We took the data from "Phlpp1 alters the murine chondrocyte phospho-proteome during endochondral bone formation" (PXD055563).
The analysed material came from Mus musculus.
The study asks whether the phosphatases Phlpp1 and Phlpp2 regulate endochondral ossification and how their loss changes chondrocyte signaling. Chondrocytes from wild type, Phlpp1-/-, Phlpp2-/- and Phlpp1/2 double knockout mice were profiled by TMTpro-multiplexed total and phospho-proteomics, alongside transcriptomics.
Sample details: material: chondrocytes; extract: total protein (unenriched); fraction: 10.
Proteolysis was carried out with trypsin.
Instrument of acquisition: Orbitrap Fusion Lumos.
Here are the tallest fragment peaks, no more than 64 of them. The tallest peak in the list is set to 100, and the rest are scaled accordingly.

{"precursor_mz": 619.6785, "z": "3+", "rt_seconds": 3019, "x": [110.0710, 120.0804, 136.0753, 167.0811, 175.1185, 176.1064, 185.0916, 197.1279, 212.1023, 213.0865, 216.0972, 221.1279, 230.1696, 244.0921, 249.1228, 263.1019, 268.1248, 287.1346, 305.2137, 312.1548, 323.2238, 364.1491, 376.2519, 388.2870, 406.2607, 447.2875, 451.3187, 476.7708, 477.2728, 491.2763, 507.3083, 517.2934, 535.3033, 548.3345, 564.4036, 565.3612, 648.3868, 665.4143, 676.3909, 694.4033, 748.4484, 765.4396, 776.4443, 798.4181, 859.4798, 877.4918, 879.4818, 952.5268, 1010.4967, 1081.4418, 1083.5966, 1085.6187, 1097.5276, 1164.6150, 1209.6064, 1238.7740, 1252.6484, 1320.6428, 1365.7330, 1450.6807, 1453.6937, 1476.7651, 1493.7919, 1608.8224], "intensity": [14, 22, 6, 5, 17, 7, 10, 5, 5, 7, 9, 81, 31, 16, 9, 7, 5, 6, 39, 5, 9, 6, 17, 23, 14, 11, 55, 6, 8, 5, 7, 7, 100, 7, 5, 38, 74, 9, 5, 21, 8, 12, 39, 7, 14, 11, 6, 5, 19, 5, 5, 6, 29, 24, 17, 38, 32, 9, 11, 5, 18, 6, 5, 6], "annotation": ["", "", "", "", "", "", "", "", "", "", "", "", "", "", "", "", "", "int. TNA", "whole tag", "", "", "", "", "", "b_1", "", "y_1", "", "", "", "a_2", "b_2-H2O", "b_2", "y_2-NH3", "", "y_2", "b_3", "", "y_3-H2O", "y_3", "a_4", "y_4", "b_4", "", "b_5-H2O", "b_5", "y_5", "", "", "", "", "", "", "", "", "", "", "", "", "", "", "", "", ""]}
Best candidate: (+304.21)-TELQTTNAENK(+304.21) [firm, 99%]
Modifications: a TMTpro tag on the N-terminus and a TMTpro tag on K11
Chemical formula: C66[13C]14H135N17[15N]4O28
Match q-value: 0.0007
Protein: Solute carrier family 4 (anion exchanger), member 1, adaptor protein (Slc4a1ap, E9PX68)
Protein positions: 535-545
Species: Mus musculus
Measured neutral mass: 1856.014 Da
Order not shown by the fragments: none